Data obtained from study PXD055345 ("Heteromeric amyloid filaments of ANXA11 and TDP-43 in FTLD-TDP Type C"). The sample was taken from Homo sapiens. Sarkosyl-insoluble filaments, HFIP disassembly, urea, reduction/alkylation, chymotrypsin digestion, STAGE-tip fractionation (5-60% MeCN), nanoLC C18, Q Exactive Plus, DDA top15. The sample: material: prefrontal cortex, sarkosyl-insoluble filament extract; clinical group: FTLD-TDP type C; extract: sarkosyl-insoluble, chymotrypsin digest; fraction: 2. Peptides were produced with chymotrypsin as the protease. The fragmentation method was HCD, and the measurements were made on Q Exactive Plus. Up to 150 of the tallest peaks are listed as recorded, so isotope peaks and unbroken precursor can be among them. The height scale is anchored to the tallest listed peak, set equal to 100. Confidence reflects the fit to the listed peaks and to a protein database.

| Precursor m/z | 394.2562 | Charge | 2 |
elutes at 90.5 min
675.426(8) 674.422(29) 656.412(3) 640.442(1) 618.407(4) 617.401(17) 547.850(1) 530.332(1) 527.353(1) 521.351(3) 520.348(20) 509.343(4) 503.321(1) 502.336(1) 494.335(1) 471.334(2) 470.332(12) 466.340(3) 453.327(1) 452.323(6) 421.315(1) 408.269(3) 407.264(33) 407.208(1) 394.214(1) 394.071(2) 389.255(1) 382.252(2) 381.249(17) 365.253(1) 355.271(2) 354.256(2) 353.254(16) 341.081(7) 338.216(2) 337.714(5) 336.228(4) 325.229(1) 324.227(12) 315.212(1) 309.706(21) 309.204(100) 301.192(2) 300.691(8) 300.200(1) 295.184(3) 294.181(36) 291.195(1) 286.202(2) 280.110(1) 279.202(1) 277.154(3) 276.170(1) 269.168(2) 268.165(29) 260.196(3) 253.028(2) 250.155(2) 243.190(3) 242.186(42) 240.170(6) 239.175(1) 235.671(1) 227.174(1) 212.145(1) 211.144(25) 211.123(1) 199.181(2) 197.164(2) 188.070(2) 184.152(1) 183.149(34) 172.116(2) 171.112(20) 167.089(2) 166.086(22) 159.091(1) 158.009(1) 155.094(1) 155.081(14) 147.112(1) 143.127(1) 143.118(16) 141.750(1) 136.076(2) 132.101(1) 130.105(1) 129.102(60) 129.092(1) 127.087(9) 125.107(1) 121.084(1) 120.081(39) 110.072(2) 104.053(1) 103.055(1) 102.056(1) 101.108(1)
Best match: LGPILKF (firm)
Mods: none
Chemical formula: C40H66N8O8
Monoisotopic mass: 786.5004 Da
Precursor error: -3.2 ppm
Matched intensity: 83%
From protein: Short-chain specific acyl-CoA dehydrogenase, mitochondrial (ACADS, P16219)
Protein positions: 124-130
Species: Homo sapiens
Precursor neutral mass: 786.498 Da
Order not fixed by the main ion series: none
Marked peaks:
* 101.108 = imm. K
* 120.081 = imm. F
* 121.084 = imm. F M+1
* 127.087 = int. GP-CO
* 143.118 = a2+
* 155.081 = int. GP
* 166.086 = y1+
* 167.089 = y1+ M+1
* 171.112 = b2+
* 172.116 = b2+ M+1
* 183.149 = int. PI-CO
* 184.152 = int. PI-CO M+1
* 199.181 = int. IL-CO
* 211.144 = int. PI
* 212.145 = int. PI M+1
* 227.174 = int. IL
* 240.170 = a3+
* 242.186 = int. LK
* 243.190 = int. LK M+1
* 250.155 = b3-H2O+
* 268.165 = b3+
* 269.168 = b3+ M+1
* 276.170 = y2-H2O+
* 277.154 = y2-NH3+
* 294.181 = y2+
* 295.184 = y2+ M+1
* 300.691 = y5-NH3++
* 301.192 = y5-NH3++ M+1
* 309.204 = y5++
* 309.706 = y5++ M+1
* 324.227 = int. PIL
* 325.229 = int. PIL M+1
* 337.714 = y6++
* 338.216 = y6++ M+1
* 353.254 = a4+
* 354.256 = a4+ M+1
* 355.271 = int. ILK
* 381.249 = b4+
* 382.252 = b4+ M+1
* 389.255 = y3-H2O+
* 407.264 = y3+
* 408.269 = y3+ M+1
* 452.323 = int. PILK
* 453.327 = int. PILK M+1
* 466.340 = a5+
* 494.335 = b5+
* 502.336 = y4-H2O+
* 503.321 = y4-NH3+
* 520.348 = y4+
* 521.351 = y4+ M+1
* 617.401 = y5+
* 618.407 = y5+ M+1
* 674.422 = y6+
* 675.426 = y6+ M+1